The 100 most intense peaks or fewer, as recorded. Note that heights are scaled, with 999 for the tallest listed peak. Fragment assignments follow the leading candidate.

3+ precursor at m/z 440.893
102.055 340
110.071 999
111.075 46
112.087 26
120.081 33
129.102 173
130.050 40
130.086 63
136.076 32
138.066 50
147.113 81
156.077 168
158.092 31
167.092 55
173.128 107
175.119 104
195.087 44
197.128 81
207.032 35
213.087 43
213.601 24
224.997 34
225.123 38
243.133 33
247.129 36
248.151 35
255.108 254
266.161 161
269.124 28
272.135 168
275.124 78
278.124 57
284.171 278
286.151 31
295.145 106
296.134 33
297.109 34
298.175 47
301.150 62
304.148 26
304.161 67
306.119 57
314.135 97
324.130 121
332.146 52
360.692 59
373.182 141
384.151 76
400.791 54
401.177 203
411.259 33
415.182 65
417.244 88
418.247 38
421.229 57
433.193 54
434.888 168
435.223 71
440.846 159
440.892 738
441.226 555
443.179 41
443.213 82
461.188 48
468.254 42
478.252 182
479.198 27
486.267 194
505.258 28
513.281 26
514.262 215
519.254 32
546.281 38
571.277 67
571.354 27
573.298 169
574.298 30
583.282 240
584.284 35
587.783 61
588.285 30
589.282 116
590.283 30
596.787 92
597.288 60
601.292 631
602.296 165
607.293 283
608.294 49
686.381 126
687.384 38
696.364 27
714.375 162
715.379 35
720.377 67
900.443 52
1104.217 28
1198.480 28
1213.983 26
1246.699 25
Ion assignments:
147.113: y1
284.171: y2
421.229: y3
478.252: y4
607.293: y5
304.148: y5++
720.377: y6
360.692: y6++
272.135: b2
401.177: b3
514.262: b4
601.292: b5
301.150: b5++
714.375: b6
900.443: b8
519.254: b9++
587.783: b10++
129.102: y1-H2O
130.086: y1-NH3
266.161: y2-H2O
589.282: y5-H2O
295.145: y5-H2O++
255.108: b2-NH3
384.151: b3-NH3
583.282: b5-H2O
696.364: b6-H2O
373.182: a3
486.267: a4
573.298: a5
686.381: a6
434.888: precursor-H2O+++
440.892: precursor+++
167.092: internal GH-CO
195.087: internal GH
225.123: internal EL-H2O
243.133: internal EL
247.129: internal HH-CO
275.124: internal HH
286.151: internal RE
306.119: internal EGH-H2O
324.130: internal EGH
332.146: internal GHH
461.188: internal EGHH
102.055: immonium E
110.071: immonium H
112.087: immonium R-NH3
111.075: immonium H isotope
435.223: precursor-H2O+++ isotope
441.226: precursor+++ isotope
574.298: a5 isotope
584.284: b5-H2O isotope
588.285: b10++ isotope
590.283: y5-H2O isotope
602.296: b5 isotope
608.294: y5 isotope
687.384: a6 isotope
715.379: b6 isotope
Peptide: DRELSIEGHHK [near certain]
Modifications: none; Formula: C55H89N19O19; Theoretical neutral mass: 1319.6582 Da; Intensity explained: 78%; Bonds covered: 9 of 10; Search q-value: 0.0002; Measured neutral mass: 1319.657 Da

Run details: The sample was sourced from Brugia malayi. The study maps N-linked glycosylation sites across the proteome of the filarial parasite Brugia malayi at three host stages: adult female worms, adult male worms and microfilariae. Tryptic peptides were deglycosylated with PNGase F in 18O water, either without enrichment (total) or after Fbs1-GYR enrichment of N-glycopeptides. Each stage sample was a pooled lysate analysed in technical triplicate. Digestion protease: trypsin. Instrument of acquisition: Q Exactive.